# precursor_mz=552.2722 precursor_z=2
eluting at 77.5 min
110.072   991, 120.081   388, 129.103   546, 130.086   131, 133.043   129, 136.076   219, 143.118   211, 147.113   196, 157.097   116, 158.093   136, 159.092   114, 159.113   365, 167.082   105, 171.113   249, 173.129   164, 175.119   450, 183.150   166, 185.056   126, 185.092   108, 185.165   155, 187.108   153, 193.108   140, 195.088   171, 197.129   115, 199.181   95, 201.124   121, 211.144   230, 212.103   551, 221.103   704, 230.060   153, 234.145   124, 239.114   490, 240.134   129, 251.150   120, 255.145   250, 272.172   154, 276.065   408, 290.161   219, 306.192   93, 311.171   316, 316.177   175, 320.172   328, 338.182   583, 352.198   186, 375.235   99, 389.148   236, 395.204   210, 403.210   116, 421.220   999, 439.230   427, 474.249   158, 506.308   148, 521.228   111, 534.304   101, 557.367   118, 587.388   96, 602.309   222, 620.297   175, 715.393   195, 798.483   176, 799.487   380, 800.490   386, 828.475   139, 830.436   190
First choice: C(cam)DLLQAMPR
Certainty: almost certain
Competing matches: nothing close
Elemental formula: C45H78N14O14S2 | Precursor error: +3.2 ppm | Intensity explained: 16% | Cleavages seen: 7 of 8 | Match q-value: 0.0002 | Protein match: Divergent protein kinase domain 2A (Dipk2a, Q3USZ8) | Precursor neutral mass: 1102.530 Da | Order not fixed by the main ion series: C1-D2
Fragment assignments: a1 at 133.043 | y1-NH3 at 158.093 | y1 at 175.119 | y2-NH3 at 255.145 | y2 at 272.172 | b2 at 276.065 | b3 at 389.148 | y3 at 403.210 | y4 at 474.249 | y5 at 602.309 | y6 at 715.393 | y7 at 828.475

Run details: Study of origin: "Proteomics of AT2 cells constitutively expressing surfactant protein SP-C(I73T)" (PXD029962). Sample: Mus musculus. The sample: strain: C57BL/6J; material: isolated lung alveolar type 2 cells; genotype: Sftpc I73T knock-in with Emc3 deletion in AT2 cells (I73T/CreERT;Emc3 flox/flox). Digest: trypsin. MS instrument: Q Exactive HF | fragmentation: HCD.